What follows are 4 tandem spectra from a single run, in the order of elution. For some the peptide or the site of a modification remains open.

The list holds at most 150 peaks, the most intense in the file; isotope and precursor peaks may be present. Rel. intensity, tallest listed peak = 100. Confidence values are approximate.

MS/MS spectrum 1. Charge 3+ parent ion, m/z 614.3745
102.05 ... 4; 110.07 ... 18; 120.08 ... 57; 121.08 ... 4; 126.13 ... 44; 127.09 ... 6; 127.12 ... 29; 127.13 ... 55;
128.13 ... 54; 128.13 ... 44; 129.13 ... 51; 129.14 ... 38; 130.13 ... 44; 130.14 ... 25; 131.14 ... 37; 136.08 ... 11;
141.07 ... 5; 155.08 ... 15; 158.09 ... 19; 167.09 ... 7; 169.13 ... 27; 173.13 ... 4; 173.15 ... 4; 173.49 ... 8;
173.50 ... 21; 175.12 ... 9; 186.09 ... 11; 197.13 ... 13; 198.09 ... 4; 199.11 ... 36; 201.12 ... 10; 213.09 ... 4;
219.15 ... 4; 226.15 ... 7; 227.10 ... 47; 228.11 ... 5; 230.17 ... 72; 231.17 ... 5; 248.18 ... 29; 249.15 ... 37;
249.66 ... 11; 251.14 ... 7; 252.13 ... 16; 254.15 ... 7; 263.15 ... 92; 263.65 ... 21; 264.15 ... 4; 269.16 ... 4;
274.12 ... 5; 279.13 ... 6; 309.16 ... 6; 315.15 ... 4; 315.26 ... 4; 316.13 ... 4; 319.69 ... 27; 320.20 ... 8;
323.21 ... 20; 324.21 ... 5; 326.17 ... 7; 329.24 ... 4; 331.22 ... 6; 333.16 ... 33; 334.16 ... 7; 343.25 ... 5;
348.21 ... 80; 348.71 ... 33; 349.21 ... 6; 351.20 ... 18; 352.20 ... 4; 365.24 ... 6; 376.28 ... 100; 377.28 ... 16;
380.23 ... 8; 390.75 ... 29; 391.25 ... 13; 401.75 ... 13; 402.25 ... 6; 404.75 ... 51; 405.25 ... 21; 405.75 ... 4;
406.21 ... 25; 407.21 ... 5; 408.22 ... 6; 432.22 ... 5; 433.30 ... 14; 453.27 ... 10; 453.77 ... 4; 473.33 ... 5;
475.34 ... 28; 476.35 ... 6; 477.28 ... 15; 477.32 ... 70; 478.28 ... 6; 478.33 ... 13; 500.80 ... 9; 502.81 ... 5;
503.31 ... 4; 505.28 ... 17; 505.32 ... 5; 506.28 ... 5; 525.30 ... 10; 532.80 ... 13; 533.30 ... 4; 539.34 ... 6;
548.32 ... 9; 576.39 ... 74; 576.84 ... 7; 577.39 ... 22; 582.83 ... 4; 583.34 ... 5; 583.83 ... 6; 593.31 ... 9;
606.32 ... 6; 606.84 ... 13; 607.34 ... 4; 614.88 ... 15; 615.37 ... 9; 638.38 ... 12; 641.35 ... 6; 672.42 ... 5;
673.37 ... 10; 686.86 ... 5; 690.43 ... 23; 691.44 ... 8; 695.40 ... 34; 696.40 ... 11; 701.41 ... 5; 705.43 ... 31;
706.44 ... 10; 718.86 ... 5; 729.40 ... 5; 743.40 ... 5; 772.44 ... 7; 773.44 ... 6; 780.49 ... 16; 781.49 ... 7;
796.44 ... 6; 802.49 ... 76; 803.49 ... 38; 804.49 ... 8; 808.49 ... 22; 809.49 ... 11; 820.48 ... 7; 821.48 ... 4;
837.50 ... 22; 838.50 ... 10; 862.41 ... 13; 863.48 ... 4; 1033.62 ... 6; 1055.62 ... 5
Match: [+229.1629]-TH[+57.0215]LGLPVFNTVK[+229.1629] 90%
Monoisotopic mass: 1840.0976 Da; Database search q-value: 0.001
Fragment matches: imm H (110.07), imm F (120.08), imm F isotope (121.08), reporter (126.13), reporter (127.12), reporter (127.13), reporter (128.13), reporter (128.13), reporter (129.13), reporter (129.14), reporter (130.13), reporter (130.14), reporter (131.14), whole tag (230.17), whole tag isotope (231.17), b2-H2O++ (254.15), b2++ (263.15), b2++ isotope (263.65), b2++ 2nd isotope (264.15), b3++ (319.69), b3++ isotope (320.20), b1 (331.22), b4++ (348.21), b4++ isotope (348.71), b4++ 2nd isotope (349.21), y1 (376.28), y1 isotope (377.28), b5++ (404.75), b5++ isotope (405.25), b5++ 2nd isotope (405.75), b6++ (453.27), b6++ isotope (453.77), y2 (475.34), y2 isotope (476.35), b7++ (502.81), b7++ isotope (503.31), b2 (525.30), y3 (576.39), y3 isotope (577.39), b3 (638.38), y4-H2O (672.42), y4 (690.43), y4 isotope (691.44), b4 (695.40), b4 isotope (696.40), a5 (780.49), a5 isotope (781.49), b5 (808.49), b5 isotope (809.49), y5-NH3 (820.48), y5-NH3 isotope (821.48), y5 (837.50), y5 isotope (838.50), y7 (1033.62)

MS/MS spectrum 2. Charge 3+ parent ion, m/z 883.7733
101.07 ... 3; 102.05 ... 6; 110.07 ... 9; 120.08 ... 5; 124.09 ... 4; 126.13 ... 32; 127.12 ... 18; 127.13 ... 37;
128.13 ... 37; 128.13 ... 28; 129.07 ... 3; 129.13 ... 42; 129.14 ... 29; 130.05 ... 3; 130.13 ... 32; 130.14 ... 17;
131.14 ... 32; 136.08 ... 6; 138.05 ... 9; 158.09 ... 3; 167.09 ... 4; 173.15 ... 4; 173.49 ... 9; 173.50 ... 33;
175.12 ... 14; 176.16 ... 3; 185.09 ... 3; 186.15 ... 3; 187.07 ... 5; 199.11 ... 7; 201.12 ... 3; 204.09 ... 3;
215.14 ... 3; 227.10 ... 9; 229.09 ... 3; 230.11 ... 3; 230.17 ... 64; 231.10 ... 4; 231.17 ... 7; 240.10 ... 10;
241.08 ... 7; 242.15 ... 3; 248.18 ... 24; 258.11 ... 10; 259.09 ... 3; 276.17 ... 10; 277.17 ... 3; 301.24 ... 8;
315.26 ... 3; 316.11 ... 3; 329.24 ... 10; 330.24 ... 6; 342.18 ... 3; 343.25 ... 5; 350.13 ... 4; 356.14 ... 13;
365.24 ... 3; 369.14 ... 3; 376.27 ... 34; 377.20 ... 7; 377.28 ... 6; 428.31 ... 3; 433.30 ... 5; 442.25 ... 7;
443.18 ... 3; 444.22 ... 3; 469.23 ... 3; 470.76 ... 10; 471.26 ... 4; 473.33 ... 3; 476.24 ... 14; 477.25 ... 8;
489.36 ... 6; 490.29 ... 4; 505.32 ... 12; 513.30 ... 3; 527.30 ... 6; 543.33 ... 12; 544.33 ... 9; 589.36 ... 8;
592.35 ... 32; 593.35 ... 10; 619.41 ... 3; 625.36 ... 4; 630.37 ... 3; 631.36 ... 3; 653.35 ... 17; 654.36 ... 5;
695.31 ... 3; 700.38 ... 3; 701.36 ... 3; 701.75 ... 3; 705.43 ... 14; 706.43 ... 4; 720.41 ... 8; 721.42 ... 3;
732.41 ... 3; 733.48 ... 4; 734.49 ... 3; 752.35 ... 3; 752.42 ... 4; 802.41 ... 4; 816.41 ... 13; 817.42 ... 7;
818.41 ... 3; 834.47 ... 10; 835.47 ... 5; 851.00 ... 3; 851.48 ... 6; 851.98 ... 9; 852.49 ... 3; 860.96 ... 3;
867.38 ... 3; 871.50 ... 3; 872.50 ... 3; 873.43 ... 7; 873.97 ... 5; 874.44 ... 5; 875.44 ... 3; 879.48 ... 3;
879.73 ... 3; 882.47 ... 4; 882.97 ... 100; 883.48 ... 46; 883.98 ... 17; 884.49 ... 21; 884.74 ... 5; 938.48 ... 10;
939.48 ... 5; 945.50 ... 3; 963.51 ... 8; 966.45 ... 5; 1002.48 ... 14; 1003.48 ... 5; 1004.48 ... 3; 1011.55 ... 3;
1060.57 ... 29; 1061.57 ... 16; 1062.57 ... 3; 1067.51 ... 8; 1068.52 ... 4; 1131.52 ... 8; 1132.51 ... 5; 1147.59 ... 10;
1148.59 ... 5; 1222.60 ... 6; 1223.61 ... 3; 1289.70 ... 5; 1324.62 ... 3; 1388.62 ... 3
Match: [+229.1629]-M[+15.9949]LYYGEEQELSPEEISEK[+229.1629] at M+1 99%
Monoisotopic mass: 2647.2981 Da; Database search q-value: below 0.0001
Fragment matches: imm Q (101.07), imm E (102.05), reporter (126.13), reporter (127.12), reporter (127.13), reporter (128.13), reporter (128.13), reporter (129.13), reporter (129.14), reporter (130.13), reporter (130.14), reporter (131.14), imm Y (136.08), whole tag (230.17), whole tag isotope (231.17), int. GEE (316.11), int. YGE (350.13), int. PEE (356.14), y1 (376.27), b1 (377.20), y1 isotope (377.28), int. SPEE (443.18), int. PEEI (469.23), b2 (490.29), y2 (505.32), b3-CH4SO (589.36), y3 (592.35), y3 isotope (593.35), a3 (625.36), b3 (653.35), b3 isotope (654.36), y4 (705.43), y4 isotope (706.43), b4-CH4SO (752.42), b4 (816.41), b4 isotope (817.42), y5 (834.47), y5 isotope (835.47), b5 (873.43), b5 isotope (874.44), b5 2nd isotope (875.44), b6-CH4SO (938.48), b6-CH4SO isotope (939.48), y6-H2O (945.50), y6 (963.51), b6 (1002.48), b6 isotope (1003.48), b6 2nd isotope (1004.48), y7 (1060.57), y7 isotope (1061.57), y7 2nd isotope (1062.57), b7 (1131.52), b7 isotope (1132.51), y8 (1147.59), y8 isotope (1148.59), b9-CH4SO (1324.62), b9 (1388.62)

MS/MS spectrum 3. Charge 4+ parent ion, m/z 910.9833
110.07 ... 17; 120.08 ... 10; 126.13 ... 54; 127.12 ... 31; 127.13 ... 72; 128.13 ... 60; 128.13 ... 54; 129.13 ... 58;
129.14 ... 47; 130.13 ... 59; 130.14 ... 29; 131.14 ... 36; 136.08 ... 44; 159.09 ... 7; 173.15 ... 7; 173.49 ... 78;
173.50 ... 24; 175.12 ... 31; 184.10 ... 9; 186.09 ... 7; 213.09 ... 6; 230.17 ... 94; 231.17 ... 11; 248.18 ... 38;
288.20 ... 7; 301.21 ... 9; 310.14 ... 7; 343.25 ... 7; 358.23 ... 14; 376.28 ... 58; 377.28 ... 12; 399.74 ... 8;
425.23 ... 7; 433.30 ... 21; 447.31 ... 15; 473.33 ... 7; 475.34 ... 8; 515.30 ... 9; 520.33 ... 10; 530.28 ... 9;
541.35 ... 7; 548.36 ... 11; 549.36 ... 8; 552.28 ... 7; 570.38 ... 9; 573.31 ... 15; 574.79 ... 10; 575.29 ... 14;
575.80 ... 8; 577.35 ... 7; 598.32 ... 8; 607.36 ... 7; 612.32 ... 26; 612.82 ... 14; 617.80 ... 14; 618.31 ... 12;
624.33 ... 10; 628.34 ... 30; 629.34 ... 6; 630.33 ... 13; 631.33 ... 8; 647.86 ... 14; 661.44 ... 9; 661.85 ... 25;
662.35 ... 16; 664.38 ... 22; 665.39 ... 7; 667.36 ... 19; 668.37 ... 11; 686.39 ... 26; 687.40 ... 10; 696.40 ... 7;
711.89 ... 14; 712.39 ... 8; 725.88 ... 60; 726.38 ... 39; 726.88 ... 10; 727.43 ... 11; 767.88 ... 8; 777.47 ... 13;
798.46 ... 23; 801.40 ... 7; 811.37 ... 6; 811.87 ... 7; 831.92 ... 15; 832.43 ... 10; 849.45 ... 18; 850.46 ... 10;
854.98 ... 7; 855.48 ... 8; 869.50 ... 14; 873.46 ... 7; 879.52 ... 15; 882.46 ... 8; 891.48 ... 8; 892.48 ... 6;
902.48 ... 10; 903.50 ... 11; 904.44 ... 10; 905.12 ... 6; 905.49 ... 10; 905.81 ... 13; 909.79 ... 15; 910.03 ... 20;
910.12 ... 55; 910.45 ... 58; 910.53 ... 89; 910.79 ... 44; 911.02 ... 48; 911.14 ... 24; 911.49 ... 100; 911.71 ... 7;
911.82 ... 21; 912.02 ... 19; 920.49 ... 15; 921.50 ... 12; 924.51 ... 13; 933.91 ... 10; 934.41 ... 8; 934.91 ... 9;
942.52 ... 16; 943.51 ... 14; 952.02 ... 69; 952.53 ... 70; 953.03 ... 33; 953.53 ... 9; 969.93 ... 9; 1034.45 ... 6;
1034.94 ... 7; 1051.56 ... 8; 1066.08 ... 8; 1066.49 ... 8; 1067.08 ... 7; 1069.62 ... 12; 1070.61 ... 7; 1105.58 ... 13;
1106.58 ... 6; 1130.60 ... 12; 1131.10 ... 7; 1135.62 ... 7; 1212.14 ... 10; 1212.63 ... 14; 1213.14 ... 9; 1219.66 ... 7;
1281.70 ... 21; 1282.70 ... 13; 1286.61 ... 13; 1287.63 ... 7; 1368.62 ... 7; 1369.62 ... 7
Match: [+229.1629]-GVNIGGAGSYIYEK[+100.0160]PSAERPQVTGPIEVPVAR 40%
Fragment matches: reporter (126.13), reporter (127.12), reporter (127.13), reporter (128.13), reporter (128.13), reporter (129.13), reporter (129.14), reporter (130.13), reporter (130.14), reporter (131.14), imm Y (136.08), y1 (175.12), whole tag (230.17), whole tag isotope (231.17), y5 (541.35), b6 (727.43), b7 (798.46), b8 (855.48), y17++ (903.50), b9-H2O (924.51), b9 (942.52), y18++ (952.02), y18++ isotope (952.53), y18++ 2nd isotope (953.03), y18++ 3rd isotope (953.53), y19++ (1066.08), b10 (1105.58), b10 isotope (1106.58), y20++ (1130.60), y20++ isotope (1131.10), y21++ (1212.14), y21++ isotope (1212.63), y21++ 2nd isotope (1213.14)

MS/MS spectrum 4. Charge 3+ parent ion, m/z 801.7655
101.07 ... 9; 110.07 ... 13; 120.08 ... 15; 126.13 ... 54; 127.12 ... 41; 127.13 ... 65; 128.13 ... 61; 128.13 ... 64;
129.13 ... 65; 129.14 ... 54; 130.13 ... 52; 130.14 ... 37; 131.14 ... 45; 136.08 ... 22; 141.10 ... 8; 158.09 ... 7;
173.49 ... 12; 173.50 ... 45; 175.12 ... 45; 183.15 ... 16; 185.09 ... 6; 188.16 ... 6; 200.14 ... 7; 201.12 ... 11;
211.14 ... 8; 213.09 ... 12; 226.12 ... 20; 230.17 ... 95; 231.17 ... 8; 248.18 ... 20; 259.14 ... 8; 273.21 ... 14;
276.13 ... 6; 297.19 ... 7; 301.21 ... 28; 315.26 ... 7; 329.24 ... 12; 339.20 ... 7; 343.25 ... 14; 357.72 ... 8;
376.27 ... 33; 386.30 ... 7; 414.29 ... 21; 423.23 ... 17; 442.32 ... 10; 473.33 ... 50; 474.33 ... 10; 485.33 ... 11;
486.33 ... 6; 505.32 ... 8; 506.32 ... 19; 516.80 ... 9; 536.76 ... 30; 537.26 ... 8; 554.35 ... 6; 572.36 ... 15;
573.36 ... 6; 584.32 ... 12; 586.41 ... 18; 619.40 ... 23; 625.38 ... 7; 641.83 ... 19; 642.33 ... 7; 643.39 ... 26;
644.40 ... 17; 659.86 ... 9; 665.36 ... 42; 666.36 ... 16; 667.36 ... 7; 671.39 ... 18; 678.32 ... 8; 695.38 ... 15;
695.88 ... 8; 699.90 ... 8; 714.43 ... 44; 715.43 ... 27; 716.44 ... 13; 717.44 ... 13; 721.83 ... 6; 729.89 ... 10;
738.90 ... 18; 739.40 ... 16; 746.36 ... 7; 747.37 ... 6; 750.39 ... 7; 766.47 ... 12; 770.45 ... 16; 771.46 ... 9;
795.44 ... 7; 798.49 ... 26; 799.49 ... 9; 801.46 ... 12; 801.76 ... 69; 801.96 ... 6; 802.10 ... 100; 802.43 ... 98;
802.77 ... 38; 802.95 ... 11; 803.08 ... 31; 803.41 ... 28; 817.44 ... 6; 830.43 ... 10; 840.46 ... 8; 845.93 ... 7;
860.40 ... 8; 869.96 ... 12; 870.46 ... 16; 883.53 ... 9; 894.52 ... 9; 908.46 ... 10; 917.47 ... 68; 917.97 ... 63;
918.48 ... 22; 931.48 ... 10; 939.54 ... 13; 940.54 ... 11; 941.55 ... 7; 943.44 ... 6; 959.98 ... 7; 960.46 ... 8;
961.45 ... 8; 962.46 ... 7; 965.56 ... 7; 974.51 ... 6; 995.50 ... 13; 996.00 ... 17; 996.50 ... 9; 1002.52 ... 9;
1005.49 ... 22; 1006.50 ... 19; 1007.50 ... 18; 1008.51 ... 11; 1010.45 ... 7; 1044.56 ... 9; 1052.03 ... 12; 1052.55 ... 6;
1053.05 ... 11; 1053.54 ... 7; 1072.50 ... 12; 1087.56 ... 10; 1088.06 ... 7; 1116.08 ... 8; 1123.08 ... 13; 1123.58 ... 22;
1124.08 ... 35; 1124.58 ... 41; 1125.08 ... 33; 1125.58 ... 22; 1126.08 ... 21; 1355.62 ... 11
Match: unidentified

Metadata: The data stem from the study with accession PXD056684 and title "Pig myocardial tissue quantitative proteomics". organism=Sus scrofa domesticus. Sample details: strain: Large White; material: myocardial tissue. Peptides were generated by digestion with trypsin. MS instrument: Orbitrap Fusion | fragmentation: HCD.